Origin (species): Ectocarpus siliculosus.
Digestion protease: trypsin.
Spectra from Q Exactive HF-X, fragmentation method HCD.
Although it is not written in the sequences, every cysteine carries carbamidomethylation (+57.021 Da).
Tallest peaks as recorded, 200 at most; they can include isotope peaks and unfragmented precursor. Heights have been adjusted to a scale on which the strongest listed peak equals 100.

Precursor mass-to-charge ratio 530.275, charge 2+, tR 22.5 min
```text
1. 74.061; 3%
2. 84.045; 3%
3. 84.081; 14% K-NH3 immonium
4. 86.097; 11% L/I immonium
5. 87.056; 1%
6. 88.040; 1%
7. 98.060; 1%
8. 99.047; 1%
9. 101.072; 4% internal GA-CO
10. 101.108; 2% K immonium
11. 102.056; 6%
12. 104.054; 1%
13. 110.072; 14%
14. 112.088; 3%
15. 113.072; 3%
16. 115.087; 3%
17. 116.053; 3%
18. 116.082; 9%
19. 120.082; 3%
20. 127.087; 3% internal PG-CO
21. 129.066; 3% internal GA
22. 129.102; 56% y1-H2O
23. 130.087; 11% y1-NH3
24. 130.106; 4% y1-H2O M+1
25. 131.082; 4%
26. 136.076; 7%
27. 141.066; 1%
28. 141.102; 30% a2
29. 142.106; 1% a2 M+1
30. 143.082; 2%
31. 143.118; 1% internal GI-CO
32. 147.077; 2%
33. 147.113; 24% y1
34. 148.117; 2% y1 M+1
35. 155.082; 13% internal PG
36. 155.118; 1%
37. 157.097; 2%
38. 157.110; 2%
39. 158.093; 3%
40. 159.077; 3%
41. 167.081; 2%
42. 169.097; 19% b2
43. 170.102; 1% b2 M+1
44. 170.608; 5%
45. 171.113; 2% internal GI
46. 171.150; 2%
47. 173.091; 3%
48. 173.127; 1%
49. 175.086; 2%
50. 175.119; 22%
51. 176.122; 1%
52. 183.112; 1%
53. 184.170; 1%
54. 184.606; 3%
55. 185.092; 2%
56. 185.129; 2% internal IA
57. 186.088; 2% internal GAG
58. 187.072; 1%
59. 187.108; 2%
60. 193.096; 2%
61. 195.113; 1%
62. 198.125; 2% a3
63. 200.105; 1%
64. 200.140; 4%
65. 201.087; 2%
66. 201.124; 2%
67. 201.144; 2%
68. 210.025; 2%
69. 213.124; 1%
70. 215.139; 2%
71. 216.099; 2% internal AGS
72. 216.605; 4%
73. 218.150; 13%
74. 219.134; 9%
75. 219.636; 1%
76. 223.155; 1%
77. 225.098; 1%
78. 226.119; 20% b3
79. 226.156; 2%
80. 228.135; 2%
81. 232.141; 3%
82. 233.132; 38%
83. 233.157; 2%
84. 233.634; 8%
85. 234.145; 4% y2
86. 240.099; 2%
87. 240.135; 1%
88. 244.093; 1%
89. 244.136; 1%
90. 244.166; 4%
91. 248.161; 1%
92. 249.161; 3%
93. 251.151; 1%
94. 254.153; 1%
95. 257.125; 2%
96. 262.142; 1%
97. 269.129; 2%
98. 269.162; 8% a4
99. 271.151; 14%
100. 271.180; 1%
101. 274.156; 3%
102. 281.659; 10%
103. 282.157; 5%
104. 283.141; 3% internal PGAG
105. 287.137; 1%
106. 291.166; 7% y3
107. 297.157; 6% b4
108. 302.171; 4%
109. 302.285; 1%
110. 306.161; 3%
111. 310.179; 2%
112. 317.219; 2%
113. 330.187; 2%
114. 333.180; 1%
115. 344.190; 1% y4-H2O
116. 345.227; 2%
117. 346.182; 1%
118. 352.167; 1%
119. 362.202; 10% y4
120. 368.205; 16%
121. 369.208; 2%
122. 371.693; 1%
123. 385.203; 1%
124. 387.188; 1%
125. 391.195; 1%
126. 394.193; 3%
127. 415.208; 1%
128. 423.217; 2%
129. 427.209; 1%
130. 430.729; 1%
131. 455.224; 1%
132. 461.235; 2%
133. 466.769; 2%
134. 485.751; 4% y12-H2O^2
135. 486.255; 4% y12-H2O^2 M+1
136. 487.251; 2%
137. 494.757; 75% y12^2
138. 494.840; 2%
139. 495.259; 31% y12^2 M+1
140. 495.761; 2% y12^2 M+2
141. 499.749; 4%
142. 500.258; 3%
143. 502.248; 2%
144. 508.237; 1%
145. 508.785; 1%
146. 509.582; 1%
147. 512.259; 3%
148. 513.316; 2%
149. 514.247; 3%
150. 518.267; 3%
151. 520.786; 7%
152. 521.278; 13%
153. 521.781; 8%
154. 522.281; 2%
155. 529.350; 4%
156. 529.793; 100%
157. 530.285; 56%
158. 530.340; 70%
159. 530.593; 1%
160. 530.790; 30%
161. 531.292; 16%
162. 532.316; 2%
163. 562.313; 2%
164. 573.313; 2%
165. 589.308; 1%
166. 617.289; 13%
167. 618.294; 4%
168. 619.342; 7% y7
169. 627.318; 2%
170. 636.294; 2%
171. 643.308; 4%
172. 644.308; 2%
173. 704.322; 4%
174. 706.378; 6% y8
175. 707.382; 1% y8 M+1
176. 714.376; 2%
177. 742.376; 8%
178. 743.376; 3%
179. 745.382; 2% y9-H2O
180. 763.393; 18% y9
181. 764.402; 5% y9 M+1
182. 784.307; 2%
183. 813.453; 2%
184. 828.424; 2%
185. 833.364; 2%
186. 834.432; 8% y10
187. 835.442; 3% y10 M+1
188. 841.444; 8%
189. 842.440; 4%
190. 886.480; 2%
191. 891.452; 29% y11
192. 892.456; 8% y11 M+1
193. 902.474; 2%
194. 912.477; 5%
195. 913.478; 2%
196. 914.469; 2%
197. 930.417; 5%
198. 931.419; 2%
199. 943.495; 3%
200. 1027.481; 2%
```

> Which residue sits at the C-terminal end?
It is lysine (K).

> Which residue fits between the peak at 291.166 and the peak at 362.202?
Subtraction gives 71.036, which matches the residue mass of alanine (A) (71.037).

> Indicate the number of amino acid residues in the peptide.
Residue count: 13.

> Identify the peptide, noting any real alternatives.
APGAGSSGIAGSK
P(correct): 0.99
Probably co-isolated: RNPPPPPEGEGGAADK [z=3] - y2 262.142, b2 271.151, y3 333.180, b3 368.205, y5 461.235, b5 562.313, y8 704.322, y9 833.364, y10 930.417